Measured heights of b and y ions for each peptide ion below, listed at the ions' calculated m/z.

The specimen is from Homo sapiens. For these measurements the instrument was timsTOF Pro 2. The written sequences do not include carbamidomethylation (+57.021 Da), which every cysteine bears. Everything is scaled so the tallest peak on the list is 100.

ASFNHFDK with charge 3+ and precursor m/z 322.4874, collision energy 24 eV
409.208 (75) y3 / 447.709 (100) y7 2+ / 546.267 (60) y4 / 660.310 (57) y5 / 807.378 (32) y6 / 819.342 (44) b7

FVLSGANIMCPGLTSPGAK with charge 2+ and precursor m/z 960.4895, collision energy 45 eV
247.144 (19) b2 / 275.171 (16) y3 / 360.228 (20) b3 / 372.224 (39) y4 / 447.260 (21) b4 / 459.256 (29) y5 / 504.282 (13) b5 / 560.304 (16) y6 /
575.319 (39) b6 / 673.388 (11) y7 / 689.362 (12) b7 / 730.409 (14) y8 / 802.446 (68) b8 / 827.462 (100) y9 / 933.486 (18) b9 / 987.493 (37) y10 /
1093.517 (18) b10 / 1118.533 (38) y11 / 1190.570 (9) b11 / 1231.617 (14) y12 / 1247.591 (9) b12 / 1345.660 (14) y13 / 1416.697 (18) y14 / 1461.723 (14) b14 /
1473.719 (12) y15 / 1560.751 (15) y16 / 1673.835 (16) y17

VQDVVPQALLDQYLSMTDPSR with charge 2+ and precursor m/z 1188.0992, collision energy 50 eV
262.151 (60) y2 / 343.161 (100) b3 / 359.204 (48) y3 / 442.230 (21) b4 / 474.231 (48) y4 / 541.298 (56) b5 / 575.278 (42) y5 / 638.351 (28) b6 /
706.319 (32) y6 / 766.409 (49) b7 / 793.351 (24) y7 / 837.446 (12) b8 / 906.435 (23) y8 / 950.531 (26) b9 / 1063.615 (35) b10 / 1069.498 (58) y9 /
1306.700 (22) b12 / 1312.584 (5) y11 / 1425.668 (26) y12 / 1538.752 (50) y13

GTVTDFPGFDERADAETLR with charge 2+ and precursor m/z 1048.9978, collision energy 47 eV
589.330 (100) y5 / 775.362 (60) b8 / 775.394 (16) y7 / 1037.457 (25) b10 / 1060.538 (47) y9 / 1166.500 (7) b11 / 1175.565 (42) y10 / 1379.655 (24) y12 /
1508.665 (16) b14

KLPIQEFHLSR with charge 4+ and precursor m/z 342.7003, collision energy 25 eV
339.239 (53) b3 / 375.235 (100) y3 / 512.294 (41) y4 / 659.362 (64) y5 / 788.405 (41) y6 / 916.464 (38) y7

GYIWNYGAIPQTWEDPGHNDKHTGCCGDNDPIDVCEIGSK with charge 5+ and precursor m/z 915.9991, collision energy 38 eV
221.092 (51) b2 / 334.176 (42) b3 / 404.250 (33) y4 / 454.213 (73) y8 2+ / 520.255 (27) b4 / 533.293 (31) y5 / 559.282 (100) y10 2+ / 634.298 (32) b5 /
693.324 (56) y6 / 792.392 (41) y7 / 797.362 (31) b6 / 854.383 (18) b7 / 907.419 (44) y8 / 925.420 (32) b8 / 998.906 (28) y18 2+ / 1020.503 (24) y9 /
1038.504 (50) b9 / 1117.556 (10) y10 / 1188.996 (25) y21 2+ / 1341.112 (4) b23 2+ / 1346.626 (22) y12 / 1672.699 (4) b29 2+

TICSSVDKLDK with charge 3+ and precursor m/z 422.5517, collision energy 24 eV
375.170 (45) b3 / 375.224 (76) y3 / 402.727 (62) y7 2+ / 446.243 (53) y8 2+ / 503.319 (28) y4 / 526.258 (100) y9 2+ / 582.800 (62) y10 2+ / 618.346 (36) y5 /
717.414 (42) y6 / 804.446 (31) y7 / 891.478 (52) y8 / 1051.509 (38) y9

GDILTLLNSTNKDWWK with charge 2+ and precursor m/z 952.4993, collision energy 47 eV
286.140 (100) b3 / 333.192 (87) y2 / 399.224 (68) b4 / 500.271 (52) b5 / 519.271 (47) y3 / 613.356 (72) b6 / 634.298 (65) y4 / 726.440 (57) b7 /
762.393 (71) y5 / 876.436 (36) y6 / 977.484 (98) y7 / 1064.516 (57) y8 / 1178.559 (70) y9 / 1291.643 (58) y10 / 1385.727 (53) b13 / 1404.727 (53) y11 /
1505.775 (38) y12 / 1571.806 (49) b14

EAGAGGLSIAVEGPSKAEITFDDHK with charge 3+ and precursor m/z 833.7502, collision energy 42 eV
201.087 (32) b2 / 258.108 (34) b3 / 284.172 (42) y2 / 329.146 (44) b4 / 386.167 (17) b5 / 399.199 (32) y3 / 443.188 (21) b6 / 514.226 (24) y4 /
538.256 (55) y9 2+ / 556.273 (25) b7 / 602.304 (19) y10 2+ / 643.305 (30) b8 / 694.346 (14) y12 2+ / 722.857 (40) y13 2+ / 762.342 (20) y6 / 787.378 (44) y14 2+ /
827.426 (29) b10 / 836.912 (67) y15 2+ / 872.431 (37) y16 2+ / 875.426 (20) y7 / 926.494 (53) b11 / 928.973 (32) y17 2+ / 972.489 (60) y18 2+ / 1004.468 (17) y8 /
1029.031 (31) y19 2+ / 1057.542 (31) y20 2+ / 1075.505 (14) y9 / 1086.053 (100) y21 2+ / 1108.540 (23) b23 2+ / 1121.571 (38) y22 2+ / 1150.082 (29) y23 2+ / 1185.600 (49) y24 2+ /
1203.600 (8) y10 / 1290.632 (17) y11 / 1387.685 (8) y12 / 1444.707 (10) y13

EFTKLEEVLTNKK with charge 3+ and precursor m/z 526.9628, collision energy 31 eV
275.208 (22) y2 / 351.729 (79) y6 2+ / 374.697 (22) b6 2+ / 378.166 (6) b3 / 389.251 (31) y3 / 416.250 (35) y7 2+ / 490.298 (78) y4 / 506.261 (7) b4 /
601.361 (31) y10 2+ / 603.382 (100) y5 / 619.345 (27) b5 / 651.885 (55) y11 2+ / 702.451 (50) y6 / 725.419 (44) y12 2+ / 748.388 (11) b6 / 831.493 (18) y7 /
877.430 (32) b7 / 960.536 (7) y8 / 976.499 (17) b8 / 1073.620 (12) y9 / 1201.715 (31) y10

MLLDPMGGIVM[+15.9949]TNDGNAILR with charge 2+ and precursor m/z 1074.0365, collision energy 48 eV
288.203 (19) y2 / 473.243 (66) b4 / 570.296 (59) b5 / 586.367 (56) y5 / 643.389 (71) y6 / 701.336 (57) b6 / 758.358 (58) b7 / 758.416 (88) y7 /
815.379 (89) b8 / 872.458 (50) y8 / 928.463 (100) b9 / 973.506 (64) y9 / 1027.531 (70) b10 / 1120.542 (48) y10 / 1219.610 (45) y11 / 1275.615 (58) b12 /
1389.657 (25) b13

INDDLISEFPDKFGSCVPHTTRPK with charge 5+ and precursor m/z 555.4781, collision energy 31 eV
343.161 (65) b3 / 370.214 (87) y6 2+ / 418.741 (100) y7 2+ / 458.188 (85) b4 / 501.314 (46) y4 / 548.290 (64) y9 2+ / 602.362 (64) y5 / 693.851 (55) y12 2+ /
757.898 (40) y13 2+ / 815.412 (46) y14 2+ / 836.474 (34) y7 / 863.938 (37) y15 2+ / 935.542 (63) y8 / 937.473 (56) y16 2+

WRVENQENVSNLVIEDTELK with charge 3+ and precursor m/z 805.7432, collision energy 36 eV
442.256 (50) b3 / 471.725 (49) b7 2+ / 490.287 (61) y4 / 528.747 (47) b8 2+ / 571.299 (34) b4 / 578.281 (92) b9 2+ / 605.314 (45) y5 / 621.797 (60) b10 2+ /
630.838 (39) y11 2+ / 678.818 (71) b11 2+ / 685.342 (47) b5 / 734.357 (80) y6 / 735.360 (58) b12 2+ / 784.894 (27) b13 2+ / 801.915 (78) y14 2+ / 813.400 (29) b6 /
841.436 (11) b14 2+ / 847.441 (100) y7 / 942.443 (33) b7 / 946.509 (58) y8 / 1037.021 (41) y18 2+ / 1056.486 (56) b8 / 1059.593 (14) y9 / 1155.554 (36) b9 /
1173.636 (26) y10 / 1242.586 (30) b10 / 1260.668 (14) y11 / 1359.737 (5) y12